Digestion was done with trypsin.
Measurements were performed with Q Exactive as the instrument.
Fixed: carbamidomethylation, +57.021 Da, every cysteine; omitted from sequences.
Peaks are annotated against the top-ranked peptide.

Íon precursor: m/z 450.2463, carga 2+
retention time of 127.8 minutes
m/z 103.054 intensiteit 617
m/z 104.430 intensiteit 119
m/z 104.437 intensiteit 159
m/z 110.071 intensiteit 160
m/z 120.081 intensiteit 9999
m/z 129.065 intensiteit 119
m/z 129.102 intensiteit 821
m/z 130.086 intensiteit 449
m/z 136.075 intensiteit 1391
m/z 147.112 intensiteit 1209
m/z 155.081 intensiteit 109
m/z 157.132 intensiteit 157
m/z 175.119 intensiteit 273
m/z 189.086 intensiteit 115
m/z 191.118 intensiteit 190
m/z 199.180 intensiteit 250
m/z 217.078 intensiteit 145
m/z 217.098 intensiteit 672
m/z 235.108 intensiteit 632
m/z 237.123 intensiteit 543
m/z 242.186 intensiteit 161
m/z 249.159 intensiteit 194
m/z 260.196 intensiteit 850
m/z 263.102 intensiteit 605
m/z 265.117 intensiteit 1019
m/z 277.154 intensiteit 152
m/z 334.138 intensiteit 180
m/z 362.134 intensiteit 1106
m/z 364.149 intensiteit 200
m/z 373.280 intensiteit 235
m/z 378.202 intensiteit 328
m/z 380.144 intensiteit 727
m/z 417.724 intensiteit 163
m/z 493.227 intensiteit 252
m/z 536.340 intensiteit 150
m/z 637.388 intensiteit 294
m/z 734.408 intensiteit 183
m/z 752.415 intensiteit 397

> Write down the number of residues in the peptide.
7 residues long.

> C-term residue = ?
Lysine (K)

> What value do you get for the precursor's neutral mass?
The m/z less the proton mass (1.00728), all multiplied by 2, is 898.478 Da.

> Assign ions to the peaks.
- y1, 147.112
- y2, 260.196
- y3, 373.280
- y4, 536.340
- y5, 637.388
- y6, 752.415
- b2, 263.102
- b3, 364.149
- y1-H2O, 129.102
- y1-NH3, 130.086
- y2-H2O, 242.186
- y6-H2O, 734.408
- a2, 235.108
- int TY-CO, 237.123
- int YI-CO, 249.159
- int TY, 265.117
- int YI, 277.154
- int DTY-H2O, 362.134
- int TYI, 378.202
- int DTY, 380.144
- int DTYI, 493.227
- imm(F), 120.081
- imm(Y), 136.075

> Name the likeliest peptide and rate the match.
FDTYIIK [0.99]

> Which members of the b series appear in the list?
b2 and b3.

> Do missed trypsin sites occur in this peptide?
None present.

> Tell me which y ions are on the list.
y1, y2, y3, y4, y5 and y6.

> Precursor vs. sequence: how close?
Against the calculated m/z of 450.2473, the error is -2.2 ppm.